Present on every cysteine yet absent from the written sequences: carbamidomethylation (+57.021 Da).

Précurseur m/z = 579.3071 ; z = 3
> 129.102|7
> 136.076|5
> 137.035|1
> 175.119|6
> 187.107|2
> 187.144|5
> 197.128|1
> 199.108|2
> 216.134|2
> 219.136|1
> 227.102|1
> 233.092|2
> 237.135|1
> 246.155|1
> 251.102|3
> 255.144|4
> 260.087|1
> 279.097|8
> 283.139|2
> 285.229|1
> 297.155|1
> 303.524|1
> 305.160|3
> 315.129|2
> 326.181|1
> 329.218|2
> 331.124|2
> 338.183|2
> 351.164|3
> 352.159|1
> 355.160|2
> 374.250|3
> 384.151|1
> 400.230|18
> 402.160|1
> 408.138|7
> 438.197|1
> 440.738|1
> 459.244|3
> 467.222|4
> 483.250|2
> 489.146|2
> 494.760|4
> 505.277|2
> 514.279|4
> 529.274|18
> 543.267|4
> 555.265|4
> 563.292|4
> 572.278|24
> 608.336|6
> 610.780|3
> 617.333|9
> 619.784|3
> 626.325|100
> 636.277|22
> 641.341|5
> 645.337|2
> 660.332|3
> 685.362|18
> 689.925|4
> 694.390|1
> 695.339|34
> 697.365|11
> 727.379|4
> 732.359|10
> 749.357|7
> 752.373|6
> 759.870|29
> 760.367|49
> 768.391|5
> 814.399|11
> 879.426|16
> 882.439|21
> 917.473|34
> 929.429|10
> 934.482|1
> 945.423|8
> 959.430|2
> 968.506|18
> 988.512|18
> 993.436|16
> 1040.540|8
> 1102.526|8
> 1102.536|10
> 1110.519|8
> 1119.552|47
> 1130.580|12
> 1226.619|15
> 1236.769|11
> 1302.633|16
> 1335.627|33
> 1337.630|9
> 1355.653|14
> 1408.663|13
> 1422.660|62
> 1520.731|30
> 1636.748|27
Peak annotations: 175.119 -> y1, 199.108 -> b2-NH3, 216.134 -> b2, 255.144 -> y2-NH3, 283.139 -> int. PGGA, 297.155 -> int. GAAP, 326.181 -> y3-NH3, 355.160 -> int. APEG, 400.230 -> y4, 483.250 -> b5-NH3, 529.274 -> y5, 626.325 -> y6, 660.332 -> b15-NH3++, 697.365 -> y7, 752.373 -> y17-NH3++, 768.391 -> y8, 882.439 -> y10, 968.506 -> b11, 1119.552 -> y13-H2O
Leading candidate: SKAVNVTGPGGAAPEGAPR
Estimated confidence: probable
Formula: C73H122N24O25 | Calculated monoisotopic mass: 1734.9013 Da | Intensity explained: 27% | Bonds covered: 8 of 18 | Protein match: Putative nucleic acid binding protein (Nab1, Q8GV23) | Organism: Chlamydomonas reinhardtii | Neutral mass: 1734.899 Da

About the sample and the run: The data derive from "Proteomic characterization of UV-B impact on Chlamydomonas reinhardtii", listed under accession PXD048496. Source organism: Chlamydomonas reinhardtii. Proteins were digested with trypsin. Instrument = Q Exactive HF.